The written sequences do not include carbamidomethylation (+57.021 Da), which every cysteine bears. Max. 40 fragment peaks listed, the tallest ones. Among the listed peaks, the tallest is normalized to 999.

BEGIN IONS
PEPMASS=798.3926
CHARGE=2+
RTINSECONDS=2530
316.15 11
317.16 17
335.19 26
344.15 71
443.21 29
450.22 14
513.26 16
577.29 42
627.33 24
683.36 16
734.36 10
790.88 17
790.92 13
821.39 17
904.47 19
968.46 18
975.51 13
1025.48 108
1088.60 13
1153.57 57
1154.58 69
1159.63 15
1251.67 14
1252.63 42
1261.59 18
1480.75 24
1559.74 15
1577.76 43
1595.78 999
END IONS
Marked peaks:
a3 316.15
y3 335.19
b3 344.15
b4 443.21
y4 450.22
y10^2+ 577.29
y12^2+ 683.36
y7 821.39
y8 968.46
y9 1025.48
y10 1153.57
y10 13C 1154.58
y11 1252.63
b11 1261.59
y13 1480.75
precursor 1595.78
Best match: DDLVKGFEELDTSK, very strong
Molecular formula: C69H110N16O27; Mass error: -1.2 ppm; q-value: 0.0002; Source protein: 2-dehydro-3-deoxyphosphooctonate aldolase (kdsA, Q8XDE7); Taxon: Escherichia coli; Precursor neutral mass: 1594.771 Da; Peptide ends: one end was not made by the enzyme; Order not fixed by the main ion series: E8-L10, T12-K14

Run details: The study covers Saccharomyces cerevisiae and Escherichia coli str. K-12 substr. W3110. Sample conditions: extract: newly synthesised protein eluate (amino acid-blocked streptavidin beads). The enzyme used for digestion was trypsin. Data were collected on Bruker Daltonics timsTOF series.